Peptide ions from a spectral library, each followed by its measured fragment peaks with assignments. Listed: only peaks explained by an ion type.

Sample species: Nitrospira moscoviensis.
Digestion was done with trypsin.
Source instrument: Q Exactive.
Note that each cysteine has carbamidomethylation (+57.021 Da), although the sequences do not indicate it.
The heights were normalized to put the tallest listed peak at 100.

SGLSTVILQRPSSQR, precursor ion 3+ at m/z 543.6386
BEGIN PEAKS
{117.065, 6} [a2]
{145.059, 11} [b2]
{175.118, 12} [y1]
{201.122, 11} [int LS]
{258.145, 10} [b3]
{429.729, 6} [y7^2+]
{486.270, 13} [y8^2+]
{574.295, 15} [y5]
{592.346, 23} [y10^2+]
{642.871, 40} [y11^2+]
{686.386, 100} [y12^2+]
{713.366, 8} [y6-NH3]
{742.930, 12} [y13^2+]
{954.503, 6} [y8-NH3]
{1067.589, 7} [y9-NH3]
END PEAKS
Confidence: 0.99

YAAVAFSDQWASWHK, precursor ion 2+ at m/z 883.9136
BEGIN PEAKS
{136.075, 35} [Imm-Y]
{207.112, 26} [a2]
{235.106, 100} [b2]
{242.150, 25} [int AAV]
{284.171, 36} [y2]
{306.143, 90} [b3]
{313.185, 16} [int AAVA]
{470.252, 14} [y3]
{628.313, 14} [y5]
{1144.506, 19} [y9]
{1291.581, 18} [y10]
END PEAKS
Confidence: 0.99